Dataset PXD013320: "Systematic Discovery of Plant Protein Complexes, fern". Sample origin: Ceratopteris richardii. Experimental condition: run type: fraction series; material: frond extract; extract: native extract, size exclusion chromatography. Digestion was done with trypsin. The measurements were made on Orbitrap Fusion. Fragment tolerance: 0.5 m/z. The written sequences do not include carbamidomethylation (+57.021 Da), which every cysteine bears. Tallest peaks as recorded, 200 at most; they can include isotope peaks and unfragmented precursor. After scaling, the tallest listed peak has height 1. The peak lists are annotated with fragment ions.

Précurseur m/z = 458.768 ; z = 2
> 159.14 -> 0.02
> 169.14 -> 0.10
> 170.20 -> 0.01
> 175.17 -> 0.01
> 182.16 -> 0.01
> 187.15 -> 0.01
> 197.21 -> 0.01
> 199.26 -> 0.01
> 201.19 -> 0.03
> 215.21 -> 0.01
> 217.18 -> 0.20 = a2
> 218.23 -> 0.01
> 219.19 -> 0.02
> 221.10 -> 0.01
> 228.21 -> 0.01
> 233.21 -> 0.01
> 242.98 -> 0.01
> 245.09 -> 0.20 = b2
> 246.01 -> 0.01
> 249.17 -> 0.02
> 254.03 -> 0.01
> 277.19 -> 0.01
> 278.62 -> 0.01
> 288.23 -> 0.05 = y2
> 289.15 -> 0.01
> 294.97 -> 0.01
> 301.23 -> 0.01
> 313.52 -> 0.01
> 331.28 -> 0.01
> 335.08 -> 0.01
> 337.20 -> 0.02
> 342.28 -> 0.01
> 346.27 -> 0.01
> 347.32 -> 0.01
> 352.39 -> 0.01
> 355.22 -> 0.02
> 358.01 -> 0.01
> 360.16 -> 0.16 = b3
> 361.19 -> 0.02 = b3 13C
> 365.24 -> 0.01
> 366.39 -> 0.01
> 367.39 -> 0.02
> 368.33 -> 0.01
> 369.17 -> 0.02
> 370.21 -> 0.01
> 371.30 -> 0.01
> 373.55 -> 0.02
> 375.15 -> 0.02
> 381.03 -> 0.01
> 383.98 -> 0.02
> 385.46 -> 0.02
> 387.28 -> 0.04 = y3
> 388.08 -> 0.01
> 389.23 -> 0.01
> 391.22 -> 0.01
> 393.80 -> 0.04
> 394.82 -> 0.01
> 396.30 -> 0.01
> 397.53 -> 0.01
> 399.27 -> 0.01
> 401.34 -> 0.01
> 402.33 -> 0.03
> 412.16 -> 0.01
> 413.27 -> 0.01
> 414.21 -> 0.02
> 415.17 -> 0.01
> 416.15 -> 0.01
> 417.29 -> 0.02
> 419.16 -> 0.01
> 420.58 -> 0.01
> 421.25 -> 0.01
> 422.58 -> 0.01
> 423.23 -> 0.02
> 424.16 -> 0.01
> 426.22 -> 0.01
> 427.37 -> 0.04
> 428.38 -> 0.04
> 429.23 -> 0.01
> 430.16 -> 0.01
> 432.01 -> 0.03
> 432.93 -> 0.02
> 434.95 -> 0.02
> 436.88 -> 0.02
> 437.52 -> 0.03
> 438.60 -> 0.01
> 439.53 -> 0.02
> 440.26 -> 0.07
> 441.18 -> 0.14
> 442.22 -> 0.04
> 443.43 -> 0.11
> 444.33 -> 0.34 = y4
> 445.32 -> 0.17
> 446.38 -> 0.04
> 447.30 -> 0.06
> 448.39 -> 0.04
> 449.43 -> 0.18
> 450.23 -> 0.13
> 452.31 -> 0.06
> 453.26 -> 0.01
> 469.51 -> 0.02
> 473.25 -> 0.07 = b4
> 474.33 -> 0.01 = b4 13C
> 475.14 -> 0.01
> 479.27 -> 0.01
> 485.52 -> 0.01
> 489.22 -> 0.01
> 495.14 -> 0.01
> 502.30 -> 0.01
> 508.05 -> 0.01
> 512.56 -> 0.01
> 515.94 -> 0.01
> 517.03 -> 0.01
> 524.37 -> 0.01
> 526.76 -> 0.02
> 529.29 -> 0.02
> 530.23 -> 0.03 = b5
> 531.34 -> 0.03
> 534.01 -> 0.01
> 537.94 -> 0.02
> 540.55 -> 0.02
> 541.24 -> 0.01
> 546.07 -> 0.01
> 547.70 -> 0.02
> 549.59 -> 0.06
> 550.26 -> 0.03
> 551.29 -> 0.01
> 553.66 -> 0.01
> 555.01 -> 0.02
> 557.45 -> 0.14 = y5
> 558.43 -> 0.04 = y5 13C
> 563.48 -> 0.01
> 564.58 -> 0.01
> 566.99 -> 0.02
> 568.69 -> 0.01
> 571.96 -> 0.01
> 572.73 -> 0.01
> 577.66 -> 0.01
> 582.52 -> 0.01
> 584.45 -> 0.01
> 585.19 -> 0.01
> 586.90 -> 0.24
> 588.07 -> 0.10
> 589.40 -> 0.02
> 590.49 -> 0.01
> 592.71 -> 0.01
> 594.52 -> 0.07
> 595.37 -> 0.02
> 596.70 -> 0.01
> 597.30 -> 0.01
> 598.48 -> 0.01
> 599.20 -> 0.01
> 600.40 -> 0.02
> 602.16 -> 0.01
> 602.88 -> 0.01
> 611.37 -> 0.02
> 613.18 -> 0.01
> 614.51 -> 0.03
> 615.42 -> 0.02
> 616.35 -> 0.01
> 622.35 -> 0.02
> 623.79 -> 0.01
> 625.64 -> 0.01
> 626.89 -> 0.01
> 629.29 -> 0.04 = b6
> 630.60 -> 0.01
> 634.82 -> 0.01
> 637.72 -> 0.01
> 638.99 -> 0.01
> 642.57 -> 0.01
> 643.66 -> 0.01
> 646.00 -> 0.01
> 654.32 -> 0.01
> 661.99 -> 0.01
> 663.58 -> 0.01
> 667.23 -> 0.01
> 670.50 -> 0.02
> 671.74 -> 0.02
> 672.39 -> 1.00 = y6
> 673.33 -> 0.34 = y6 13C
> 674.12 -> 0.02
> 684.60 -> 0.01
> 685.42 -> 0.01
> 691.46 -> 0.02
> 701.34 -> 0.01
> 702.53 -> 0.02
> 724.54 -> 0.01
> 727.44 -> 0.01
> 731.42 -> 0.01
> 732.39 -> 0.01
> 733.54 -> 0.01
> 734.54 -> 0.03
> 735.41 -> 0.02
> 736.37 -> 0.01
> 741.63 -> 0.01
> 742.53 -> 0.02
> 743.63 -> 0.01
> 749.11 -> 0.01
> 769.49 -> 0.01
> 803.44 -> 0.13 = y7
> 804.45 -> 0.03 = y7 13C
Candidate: IMDIGVLR, 99%
PTMs: none; Molecular formula: C40H73N11O11S; Intensity explained: 43%; Cleavages seen: 6 of 7; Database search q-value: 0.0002